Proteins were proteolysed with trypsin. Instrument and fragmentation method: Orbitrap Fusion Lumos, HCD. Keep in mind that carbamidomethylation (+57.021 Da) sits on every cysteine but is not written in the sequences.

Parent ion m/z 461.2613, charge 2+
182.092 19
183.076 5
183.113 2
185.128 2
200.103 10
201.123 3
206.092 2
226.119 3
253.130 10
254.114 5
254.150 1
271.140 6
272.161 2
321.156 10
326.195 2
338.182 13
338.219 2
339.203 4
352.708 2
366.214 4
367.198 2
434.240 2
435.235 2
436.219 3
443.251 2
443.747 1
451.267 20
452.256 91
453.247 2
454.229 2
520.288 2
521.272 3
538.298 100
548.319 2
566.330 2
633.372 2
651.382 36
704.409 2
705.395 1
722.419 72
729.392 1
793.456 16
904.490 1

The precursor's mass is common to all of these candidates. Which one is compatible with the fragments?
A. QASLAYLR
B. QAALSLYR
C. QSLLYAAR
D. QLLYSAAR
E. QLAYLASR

B, peptide QAALSLYR.

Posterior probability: 99%
Ions assigned: 538.298 (y4), 452.256 (parent-H2O^2), 722.419 (y6), 651.382 (y5), 451.267 (y3), 182.092 (b2-H2O), 793.456 (y7), 338.182 (y2), 253.130 (b3-H2O), 321.156 (y2-NH3), 200.103 (b2), 271.140 (b3), 254.114 (b3-NH3), 183.076 (b2-NH3), 366.214 (b4-H2O), 201.123 (int LS), 521.272 (y4-NH3), 454.229 (b5-NH3), 185.128 (int AL), 520.288 (y4-H2O), 367.198 (b4-NH3), 566.330 (b6-H2O), 326.195 (y5^2), 272.161 (int ALS), 704.409 (y6-H2O), 453.247 (b5-H2O), 434.240 (y3-NH3), 352.708 (y6-H2O^2), 183.113 (int LS-H2O), 633.372 (y5-H2O), 729.392 (b7-H2O), 705.395 (y6-NH3), 254.150 (int ALS-H2O)